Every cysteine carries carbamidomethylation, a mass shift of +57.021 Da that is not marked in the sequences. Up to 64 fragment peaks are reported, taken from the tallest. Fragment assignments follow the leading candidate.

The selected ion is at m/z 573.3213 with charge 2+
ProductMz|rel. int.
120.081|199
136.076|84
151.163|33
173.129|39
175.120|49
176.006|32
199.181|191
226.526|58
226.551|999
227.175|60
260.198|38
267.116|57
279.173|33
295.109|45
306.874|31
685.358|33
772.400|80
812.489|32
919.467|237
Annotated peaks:
175.12  y1 +R
772.40  y6
919.47  y7 +F
227.18  b2 +LI
199.18  a2
120.08  imm F
136.08  imm Y
Top candidate: LIFSYVFTR
Certainty: very strong
Next best: n/a
PTMs: none; Elemental formula: C57H84N12O13; Calculated monoisotopic mass: 1144.6281 Da; Error: -0.0 ppm; Intensity explained: 39%; Backbone bonds with an ion: 3 of 8; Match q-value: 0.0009; Measured neutral mass: 1144.628 Da

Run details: Derived from Fomitopsis pinicola. Protein digestion was performed with trypsin. These spectra were measured on Orbitrap Exploris 480.